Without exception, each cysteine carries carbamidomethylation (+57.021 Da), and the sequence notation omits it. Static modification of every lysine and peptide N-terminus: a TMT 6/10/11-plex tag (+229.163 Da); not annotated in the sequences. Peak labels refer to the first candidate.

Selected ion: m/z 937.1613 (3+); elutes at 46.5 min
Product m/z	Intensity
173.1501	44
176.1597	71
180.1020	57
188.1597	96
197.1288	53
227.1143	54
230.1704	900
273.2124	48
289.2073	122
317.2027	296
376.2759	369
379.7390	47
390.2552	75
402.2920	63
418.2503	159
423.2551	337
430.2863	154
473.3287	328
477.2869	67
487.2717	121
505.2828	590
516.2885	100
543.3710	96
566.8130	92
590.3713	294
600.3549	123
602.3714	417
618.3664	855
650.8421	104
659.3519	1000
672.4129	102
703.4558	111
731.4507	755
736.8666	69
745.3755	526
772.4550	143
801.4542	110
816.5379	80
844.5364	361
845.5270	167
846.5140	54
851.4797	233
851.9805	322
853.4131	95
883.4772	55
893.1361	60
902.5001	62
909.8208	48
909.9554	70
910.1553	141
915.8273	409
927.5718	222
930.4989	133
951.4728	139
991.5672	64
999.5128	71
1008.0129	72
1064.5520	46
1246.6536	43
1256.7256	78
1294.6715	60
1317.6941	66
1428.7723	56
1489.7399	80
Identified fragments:
- 659.3519: y10++
- 230.1704: intact tag
- 618.3664: b4
- 731.4507: b5
- 505.2828: b3
- 745.3755: y12++
- 602.3714: y3
- 915.8273: precursor-CH4SO+++
- 376.2759: y1
- 844.5364: b6
- 423.2551: y5++
- 317.2027: b1
- 590.3713: a4
- 927.5718: b7-CH4SO
- 418.2503: b2
- 600.3549: b4-H2O
- 289.2073: a1
- 487.2717: b3-H2O
- 703.4558: a5
- 650.8421: y10-NH3++
- 516.2885: y7++
- 853.4131: y14++
- 566.8130: y8++
- 1489.7399: y12
- 816.5379: a6
- 1256.7256: b10-CH4SO
- 390.2552: a2
- 909.9554: y15++
- 736.8666: y12-NH3++
- 477.2869: a3
- 1317.6941: y10
- 991.5672: b7
- 1428.7723: b12-CH4SO
- 379.7390: y4++
- 1246.6536: y9
Peptide call: STSIIIM(+15.99)LTDGDANTGESRPEK
Match confidence: almost certain, 99%
PTMs: oxidation on M7
Molecular formula: C112[13C]8H203N29[15N]2O43S
Error: +1.4 ppm
Share of listed intensity explained: 75%
Bonds covered: 17 of 21
Organism: Mus musculus
Order not fixed by the main ion series: T9-D10, G11-D12, G16-E17, P20-E21

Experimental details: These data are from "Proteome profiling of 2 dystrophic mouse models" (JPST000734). organism=Mus musculus. Recorded for this sample: strain: C57BL/6 background; material: tibialis anterior muscle; health: mixed: healthy and Duchenne muscular dystrophy models; time: 80 weeks of age; multiplexed genotypes: wild type, mdx, mdx52 (3 mice each); fraction: IEF fraction 37. Protease used: trypsin. Fragment spectra were generated by HCD and measured on Q Exactive.